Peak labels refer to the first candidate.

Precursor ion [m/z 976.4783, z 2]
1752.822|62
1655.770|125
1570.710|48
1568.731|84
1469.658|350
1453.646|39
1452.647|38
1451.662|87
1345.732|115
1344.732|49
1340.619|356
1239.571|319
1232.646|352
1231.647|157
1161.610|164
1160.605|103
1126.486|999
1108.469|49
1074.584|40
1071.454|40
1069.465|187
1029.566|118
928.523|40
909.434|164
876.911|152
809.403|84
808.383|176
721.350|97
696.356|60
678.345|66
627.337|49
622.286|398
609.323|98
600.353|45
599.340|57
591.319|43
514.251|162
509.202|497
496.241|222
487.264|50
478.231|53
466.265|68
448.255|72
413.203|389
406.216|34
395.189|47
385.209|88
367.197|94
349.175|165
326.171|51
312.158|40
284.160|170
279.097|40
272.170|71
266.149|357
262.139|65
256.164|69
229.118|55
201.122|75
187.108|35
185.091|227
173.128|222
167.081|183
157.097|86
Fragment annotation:
y2+: 272.170
y4+: 487.264
y5+: 600.353
y8+: 928.523
y9+: 1029.566
y10+: 1160.605
y11+: 1231.647
y12+: 1344.732
b2+: 279.097
b11-NH3+: 1108.469
Candidate: YDGSGQIAMTTNLLSQPR [90%]
Mods: none
Theoretical neutral mass: 1950.9469 Da
Error: -2.5 ppm
Explained intensity: 8%
Cleavages seen: 9 of 17
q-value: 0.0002
Protein match: Low-density lipoprotein receptor-related protein 2 (LRP2, P98164)
Protein positions: 2621-2638
Species: Homo sapiens
Measured neutral mass: 1950.942 Da
Order taken from the database: Y1-D2, G3-Q6, T11-L13, S15-Q16, P17-R18
Looks chimeric with: SLPSVETLGC[Carbamidomethyl]TSVIC[Carbamidomethyl]SDK [z=2] - b2+ 201.122, y2+ 262.139, b4+ 385.209, y4+ 509.202, y5+ 622.286, y6+ 721.350, y7+ 808.383, y8+ 909.434, y9+ 1069.465, y10+ 1126.486, y11+ 1239.571, y12+ 1340.619, y13+ 1469.658, y14+ 1568.731, y15+ 1655.770, y16+ 1752.822

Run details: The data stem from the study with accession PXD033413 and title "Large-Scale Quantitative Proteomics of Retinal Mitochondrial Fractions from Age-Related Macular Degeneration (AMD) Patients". Sample from Homo sapiens. Sample details: material: retinal pigment epithelium, organelle-enriched fraction; clinical group: no AMD (Minnesota Grading System stage 1). Cleaved with trypsin. The instrument was Orbitrap Fusion Lumos.